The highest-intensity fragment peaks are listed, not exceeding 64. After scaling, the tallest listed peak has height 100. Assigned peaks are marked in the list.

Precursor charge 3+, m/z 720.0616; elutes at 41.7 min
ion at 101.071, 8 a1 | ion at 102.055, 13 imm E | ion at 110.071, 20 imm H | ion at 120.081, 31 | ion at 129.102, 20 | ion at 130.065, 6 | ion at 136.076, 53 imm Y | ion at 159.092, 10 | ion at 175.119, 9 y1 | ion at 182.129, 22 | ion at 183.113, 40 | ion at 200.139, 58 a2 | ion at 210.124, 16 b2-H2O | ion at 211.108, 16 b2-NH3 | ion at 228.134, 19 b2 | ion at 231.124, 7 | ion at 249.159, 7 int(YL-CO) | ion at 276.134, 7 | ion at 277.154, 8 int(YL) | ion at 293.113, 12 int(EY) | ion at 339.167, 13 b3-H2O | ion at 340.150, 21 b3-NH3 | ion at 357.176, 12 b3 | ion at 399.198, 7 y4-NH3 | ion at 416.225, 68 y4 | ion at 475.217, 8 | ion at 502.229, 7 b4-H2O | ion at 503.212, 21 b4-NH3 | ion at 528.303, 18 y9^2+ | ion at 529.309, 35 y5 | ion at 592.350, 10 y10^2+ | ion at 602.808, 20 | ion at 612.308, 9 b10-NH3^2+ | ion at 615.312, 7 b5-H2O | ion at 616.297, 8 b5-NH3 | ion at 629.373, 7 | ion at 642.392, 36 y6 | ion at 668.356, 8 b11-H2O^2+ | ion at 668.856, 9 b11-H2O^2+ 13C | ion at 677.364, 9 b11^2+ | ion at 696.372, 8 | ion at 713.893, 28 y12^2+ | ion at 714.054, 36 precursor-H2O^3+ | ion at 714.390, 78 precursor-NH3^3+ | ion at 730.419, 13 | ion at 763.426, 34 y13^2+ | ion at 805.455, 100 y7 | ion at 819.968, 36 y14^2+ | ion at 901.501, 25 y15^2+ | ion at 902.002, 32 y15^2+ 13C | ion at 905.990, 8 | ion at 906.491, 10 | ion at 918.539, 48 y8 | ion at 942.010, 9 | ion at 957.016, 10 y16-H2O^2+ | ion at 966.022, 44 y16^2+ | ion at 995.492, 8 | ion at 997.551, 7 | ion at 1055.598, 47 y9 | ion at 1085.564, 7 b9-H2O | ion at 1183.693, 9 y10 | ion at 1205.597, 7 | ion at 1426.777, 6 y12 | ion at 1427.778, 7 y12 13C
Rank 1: QVEYLVNEKHIYLLPSGR
Chance of being right: 99%
Modified residues: none
Mass error: +2.2 ppm
Explained intensity: 81%
Cleavages seen: 13 of 17
Protein's organism: Homo sapiens
Observed mass: 2157.163 Da

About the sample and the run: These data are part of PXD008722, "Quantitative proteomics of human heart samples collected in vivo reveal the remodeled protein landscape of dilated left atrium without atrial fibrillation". Source organism: Homo sapiens. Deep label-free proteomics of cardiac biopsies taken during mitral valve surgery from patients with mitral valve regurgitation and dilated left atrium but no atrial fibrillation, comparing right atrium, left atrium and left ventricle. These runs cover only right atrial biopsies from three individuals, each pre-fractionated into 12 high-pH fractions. Recorded for this sample: material: right atrium biopsy; clinical group: mitral valve regurgitation; fraction: 5. The proteins were cleaved with trypsin. The mass spectrometer used was Q Exactive, with HCD as the fragmentation method.